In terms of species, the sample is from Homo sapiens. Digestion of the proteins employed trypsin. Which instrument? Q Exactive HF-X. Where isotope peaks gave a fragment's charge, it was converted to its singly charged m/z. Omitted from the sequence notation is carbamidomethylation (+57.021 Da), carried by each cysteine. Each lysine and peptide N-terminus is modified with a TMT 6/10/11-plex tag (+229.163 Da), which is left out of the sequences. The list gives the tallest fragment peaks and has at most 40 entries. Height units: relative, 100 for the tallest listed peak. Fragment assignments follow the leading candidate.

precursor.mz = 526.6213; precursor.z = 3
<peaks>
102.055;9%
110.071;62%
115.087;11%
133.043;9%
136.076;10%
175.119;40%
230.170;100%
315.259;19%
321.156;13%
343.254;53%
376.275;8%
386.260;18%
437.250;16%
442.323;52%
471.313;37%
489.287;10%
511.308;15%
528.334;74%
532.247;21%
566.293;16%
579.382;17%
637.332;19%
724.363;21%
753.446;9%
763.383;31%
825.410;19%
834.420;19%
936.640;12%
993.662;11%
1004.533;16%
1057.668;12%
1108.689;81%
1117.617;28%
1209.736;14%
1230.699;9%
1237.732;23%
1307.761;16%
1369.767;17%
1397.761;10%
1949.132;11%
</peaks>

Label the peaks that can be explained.
m/z 175.12: y1
m/z 437.25: y3
m/z 566.29: y4
m/z 637.33: y5
m/z 724.36: y6
m/z 825.41: y7
m/z 343.25: b1
m/z 471.31: b2
m/z 528.33: b3
m/z 753.45: b5
m/z 321.16: y2-17
m/z 511.31: b3-17
m/z 315.26: a1
m/z 102.06: imm E
m/z 136.08: imm Y
m/z 230.17: cleaved tag

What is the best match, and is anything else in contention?
LQGPQTSAEVYR
Confidence in the match: 99%
Alternative assignments: none close

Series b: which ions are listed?
b1, b2, b3 and b5.

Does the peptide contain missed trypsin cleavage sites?
Missed cleavages: none.

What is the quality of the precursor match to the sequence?
Computed m/z 526.6210, giving +0.5 ppm error.

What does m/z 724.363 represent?
The peak at m/z 724.363 is y6: the last 6 residues (SAEVYR), charge 1+.